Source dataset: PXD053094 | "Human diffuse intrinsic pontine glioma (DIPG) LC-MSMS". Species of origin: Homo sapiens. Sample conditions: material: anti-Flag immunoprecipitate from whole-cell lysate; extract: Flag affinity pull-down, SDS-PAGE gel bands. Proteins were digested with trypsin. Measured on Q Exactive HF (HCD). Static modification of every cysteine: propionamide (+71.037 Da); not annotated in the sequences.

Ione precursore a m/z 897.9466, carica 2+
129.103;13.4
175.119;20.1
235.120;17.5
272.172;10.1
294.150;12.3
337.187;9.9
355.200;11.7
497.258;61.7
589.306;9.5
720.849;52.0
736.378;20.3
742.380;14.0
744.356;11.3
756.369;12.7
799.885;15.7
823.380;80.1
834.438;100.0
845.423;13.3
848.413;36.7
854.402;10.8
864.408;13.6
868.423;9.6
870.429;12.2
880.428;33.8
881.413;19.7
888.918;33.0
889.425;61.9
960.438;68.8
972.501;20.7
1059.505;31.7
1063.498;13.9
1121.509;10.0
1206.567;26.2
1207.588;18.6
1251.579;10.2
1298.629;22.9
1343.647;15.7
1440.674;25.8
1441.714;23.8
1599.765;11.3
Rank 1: VPSAPHFVHPNDHANR [firm, 99%]
Mods: none
Formula: C79H115N27O22
Calculated monoisotopic mass: 1793.8710 Da
Precursor mass error: +4.3 ppm
Share of listed intensity explained: 61%
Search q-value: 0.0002
From protein: Guanine nucleotide-binding protein-like 3-like protein (GNL3L, Q9NVN8)
Position in protein: 40-55
Protein's organism: Homo sapiens
Precursor neutral mass: 1793.879 Da
Residues the ladder does not order: P10-D12, H13-N15
Annotation: y1 175.119, int(PH) 235.120, b4-H2O 337.187, b4 355.200, y4 497.258, b6 589.306, y12++ 720.849, b7 736.378, y13++ 756.369, y14++ 799.885, y7 823.380, y15++ 848.413, precursor-NH3++ 889.425, y8 960.438, b9 972.501, y9 1059.505, y10 1206.567, b12 1298.629, y11 1343.647, y12 1440.674